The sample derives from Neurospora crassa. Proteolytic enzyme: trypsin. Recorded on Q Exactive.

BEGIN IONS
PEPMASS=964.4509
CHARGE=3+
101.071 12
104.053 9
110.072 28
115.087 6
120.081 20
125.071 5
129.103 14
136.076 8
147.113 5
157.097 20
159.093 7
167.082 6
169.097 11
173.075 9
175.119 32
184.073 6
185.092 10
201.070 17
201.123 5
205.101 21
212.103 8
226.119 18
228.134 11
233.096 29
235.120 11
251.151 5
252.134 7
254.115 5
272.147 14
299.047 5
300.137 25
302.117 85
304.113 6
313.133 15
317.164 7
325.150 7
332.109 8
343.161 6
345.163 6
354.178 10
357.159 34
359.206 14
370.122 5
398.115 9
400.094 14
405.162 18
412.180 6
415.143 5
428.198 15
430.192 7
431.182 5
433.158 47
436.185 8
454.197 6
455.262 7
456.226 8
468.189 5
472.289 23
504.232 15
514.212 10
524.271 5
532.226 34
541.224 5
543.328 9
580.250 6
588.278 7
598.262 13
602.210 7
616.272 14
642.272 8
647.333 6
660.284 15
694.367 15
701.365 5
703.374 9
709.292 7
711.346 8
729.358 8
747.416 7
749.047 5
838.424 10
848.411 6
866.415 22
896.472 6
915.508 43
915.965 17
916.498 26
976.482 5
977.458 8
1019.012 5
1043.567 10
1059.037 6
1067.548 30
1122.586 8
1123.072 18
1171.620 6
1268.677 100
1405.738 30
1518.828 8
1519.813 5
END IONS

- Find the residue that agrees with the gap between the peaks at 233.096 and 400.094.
  The gap equals 166.998 and corresponds to serine (S) with phosphorylation, which has a residue mass of 166.998.

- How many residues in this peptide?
  Length: 26 residues.

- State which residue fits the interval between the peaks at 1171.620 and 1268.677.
  The distance between the peaks is 97.057, which fits the residue mass of proline (P), 97.053.

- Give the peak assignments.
  m/z 101.071: imm Q
m/z 104.053: imm M
m/z 110.072: imm H
m/z 120.081: imm F
m/z 157.097: int(PS-CO)
m/z 159.093: imm W
m/z 167.082: int(PS-H2O)
m/z 169.097: int(PA)
m/z 175.119: y1
m/z 185.092: int(PS)
m/z 201.123: int(SI)
m/z 205.101: a2
m/z 226.119: int(QP)
m/z 228.134: y4-NH3(2+)
m/z 233.096: b2
m/z 235.120: int(HP)
m/z 251.151: int(IH)
m/z 299.047: int(MS(ph))
m/z 302.117: b3-H3PO4
m/z 343.161: int(PSSA)
m/z 354.178: int(PQQ)
m/z 398.115: int(S(ph)MV)
m/z 400.094: b3
m/z 430.192: int(PSSAS)
m/z 433.158: b4-H3PO4
m/z 455.262: y4-NH3
m/z 456.226: int(MVQP)
m/z 472.289: y4
m/z 532.226: b5-H3PO4
m/z 543.328: y5
m/z 616.272: int(PSSASW)
m/z 660.284: b6-H3PO4
m/z 694.367: y13-H2O(2+)
m/z 703.374: y13(2+)
m/z 747.416: y7
m/z 896.472: y16(2+)
m/z 915.508: y9
m/z 1019.012: y19(2+)
m/z 1043.567: y10
m/z 1059.037: y20-NH3(2+)
m/z 1067.548: y20(2+)
m/z 1123.072: y21-NH3(2+)
m/z 1171.620: y11
m/z 1268.677: y12
m/z 1405.738: y13
m/z 1518.828: y14

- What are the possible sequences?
  TMS(ph)MVQPSSASWIHPQQPAGFAPSIR - 95%

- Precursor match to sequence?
  theoretical_mz=964.4505; error=+0.4 ppm.

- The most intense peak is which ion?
  The peak at m/z 1268.677 is assigned to y12, which represents the last 12 residues (PQQPAGFAPSIR), charge 1+.